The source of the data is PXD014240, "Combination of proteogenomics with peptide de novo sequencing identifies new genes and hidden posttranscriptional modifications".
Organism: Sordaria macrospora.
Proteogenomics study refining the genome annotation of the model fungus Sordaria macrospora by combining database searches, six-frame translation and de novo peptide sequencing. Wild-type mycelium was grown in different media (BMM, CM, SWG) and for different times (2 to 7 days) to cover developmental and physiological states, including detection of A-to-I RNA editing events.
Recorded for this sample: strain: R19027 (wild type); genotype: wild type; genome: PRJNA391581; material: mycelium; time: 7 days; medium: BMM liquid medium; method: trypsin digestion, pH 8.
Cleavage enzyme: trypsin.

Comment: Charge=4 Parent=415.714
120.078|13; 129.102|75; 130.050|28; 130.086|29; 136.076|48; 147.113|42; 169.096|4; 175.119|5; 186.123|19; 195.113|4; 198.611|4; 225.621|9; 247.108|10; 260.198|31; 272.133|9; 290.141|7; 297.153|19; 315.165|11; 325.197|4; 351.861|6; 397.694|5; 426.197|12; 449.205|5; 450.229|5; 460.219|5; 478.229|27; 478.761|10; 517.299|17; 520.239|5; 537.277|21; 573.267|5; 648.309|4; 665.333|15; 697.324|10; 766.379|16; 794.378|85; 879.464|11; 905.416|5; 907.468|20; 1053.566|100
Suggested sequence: GKEYEPARPDAGELK, 0.99
Modified residues: none
Formula: C72H114N20O25
Bonds covered: 8 of 14
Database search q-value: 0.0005
Source protein: Meiotically up-regulated gene 190 protein (SMACR_06218, A0A8S8ZMV7)
Residues: 697-711
Stretches of unproven order: G1-K2, A7-D10, A11-E13
Matched peaks:
m/z 1053.57: y10
m/z 129.10: y1-H2O
m/z 136.08: immonium Y
m/z 147.11: y1
m/z 260.20: y2
m/z 130.09: y1-NH3
m/z 478.23: b4
m/z 537.28: int(PARPD)
m/z 186.12: b2
m/z 297.15: b3-H2O
m/z 517.30: y5
m/z 315.17: b3
m/z 478.76: y9 2+
m/z 351.86: y10 3+
m/z 460.22: b4-H2O
m/z 169.10: b2-NH3
m/z 325.20: int(PAR)